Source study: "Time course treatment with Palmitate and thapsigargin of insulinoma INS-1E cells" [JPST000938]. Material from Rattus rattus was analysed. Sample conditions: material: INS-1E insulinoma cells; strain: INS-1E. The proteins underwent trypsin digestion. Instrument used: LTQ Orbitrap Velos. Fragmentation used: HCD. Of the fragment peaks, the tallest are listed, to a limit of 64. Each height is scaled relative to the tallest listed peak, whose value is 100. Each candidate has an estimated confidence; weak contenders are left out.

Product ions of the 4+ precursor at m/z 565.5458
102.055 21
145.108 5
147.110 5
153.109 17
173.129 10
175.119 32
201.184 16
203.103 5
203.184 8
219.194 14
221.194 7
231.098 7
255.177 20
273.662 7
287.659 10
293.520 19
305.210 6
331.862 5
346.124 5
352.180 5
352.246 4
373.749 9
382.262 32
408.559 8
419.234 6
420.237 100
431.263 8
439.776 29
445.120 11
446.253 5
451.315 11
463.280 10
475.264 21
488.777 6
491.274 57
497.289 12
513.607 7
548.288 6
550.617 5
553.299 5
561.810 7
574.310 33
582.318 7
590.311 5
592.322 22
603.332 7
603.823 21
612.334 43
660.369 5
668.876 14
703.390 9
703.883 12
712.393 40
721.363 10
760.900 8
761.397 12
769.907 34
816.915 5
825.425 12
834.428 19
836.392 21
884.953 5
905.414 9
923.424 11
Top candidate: [+304.2054]-DATEDSITEDDK[+304.2054]RR
Estimated confidence: secure, 99%
PTMs: an iTRAQ 8-plex tag on the N-terminus and an iTRAQ 8-plex tag on K12; Elemental formula: C78[13C]14H155N27[15N]2O36; Mass error: -2.6 ppm; Matched intensity: 83%; Backbone bonds with an ion: 12 of 13; Precursor neutral mass: 2258.154 Da; Stretches of unproven order: K12-R13
Fragment matches: 175.119: y1 +R | 382.262: y3^2 +K[+304.2054]R | 255.177: y3^3 | 439.776: y4^2 +D | 293.520: y4^3 | 497.289: y5^2 +D | 331.862: y5^3 | 561.810: y6^2 +E | 612.334: y7^2 +T | 408.559: y7^3 | 668.876: y8^2 +I | 446.253: y8^3 | 712.393: y9^2 +S | 475.264: y9^3 | 769.907: y10^2 +D | 513.607: y10^3 | 834.428: y11^2 +E | 884.953: y12^2 +T | 420.237: b1 +[+304.2054]-D | 491.274: b2 +A | 592.322: b3 +T | 721.363: b4 +E | 836.392: b5 +D | 923.424: b6 +S | 373.749: y3-17^2 | 431.263: y4-17^2 | 488.777: y5-17^2 | 553.299: y6-17^2 | 603.332: y7-18^2 | 603.823: y7-17^2 | 660.369: y8-17^2 | 703.390: y9-18^2 | 703.883: y9-17^2 | 760.900: y10-18^2 | 761.397: y10-17^2 | 825.425: y11-18^2 | 574.310: b3-18 | 905.414: b6-18 | 463.280: a2 | 203.103: int. TE-28 | 231.098: int. TE | 346.124: int. TED | 102.055: imm. E | 305.210: tag ion